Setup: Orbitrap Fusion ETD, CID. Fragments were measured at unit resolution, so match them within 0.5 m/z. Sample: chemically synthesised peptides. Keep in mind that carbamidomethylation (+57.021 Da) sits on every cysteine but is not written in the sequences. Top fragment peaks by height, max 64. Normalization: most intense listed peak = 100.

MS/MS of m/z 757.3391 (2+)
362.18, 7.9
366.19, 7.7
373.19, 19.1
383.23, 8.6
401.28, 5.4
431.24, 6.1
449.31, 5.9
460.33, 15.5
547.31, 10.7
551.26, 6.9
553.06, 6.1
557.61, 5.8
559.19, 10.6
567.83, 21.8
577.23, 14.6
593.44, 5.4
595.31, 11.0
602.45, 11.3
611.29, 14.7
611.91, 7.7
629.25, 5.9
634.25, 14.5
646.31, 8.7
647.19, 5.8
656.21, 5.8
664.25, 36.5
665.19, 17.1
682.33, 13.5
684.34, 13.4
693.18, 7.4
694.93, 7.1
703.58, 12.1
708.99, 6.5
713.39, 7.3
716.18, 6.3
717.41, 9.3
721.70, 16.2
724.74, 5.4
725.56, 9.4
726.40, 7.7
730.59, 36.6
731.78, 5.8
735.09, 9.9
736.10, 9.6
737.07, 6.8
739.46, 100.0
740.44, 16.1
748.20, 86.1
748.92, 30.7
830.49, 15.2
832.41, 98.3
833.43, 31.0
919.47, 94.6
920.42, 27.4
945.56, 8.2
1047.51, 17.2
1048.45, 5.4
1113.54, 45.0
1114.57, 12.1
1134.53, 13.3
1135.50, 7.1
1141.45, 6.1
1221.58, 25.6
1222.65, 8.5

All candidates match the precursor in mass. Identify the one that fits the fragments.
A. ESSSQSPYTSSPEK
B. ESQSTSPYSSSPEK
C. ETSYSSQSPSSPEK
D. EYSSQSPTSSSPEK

Option D: EYSSQSPTSSSPEK.

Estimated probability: 0.99
Peak assignments:
y3 +PEK	373.19
y4 +S	460.33
y5 +S	547.31
y6 +S	634.25
y8 +PT	832.41
y9 +S	919.47
y10 +Q	1047.51
y11 +S	1134.53
y11++	567.83
y12 +S	1221.58
y12++	611.29
b5	595.31
b6 +S	682.33
b11	1141.45
y7-H2O	717.41
y12-H2O++	602.45
b3-H2O	362.18
b4-H2O	449.31
b5-H2O	577.23
b6-H2O	664.25
prec-H2O++	748.20
y8 isotope	833.43
y9 isotope	920.42
y10 isotope	1048.45
y11 isotope	1135.50
y12 isotope	1222.65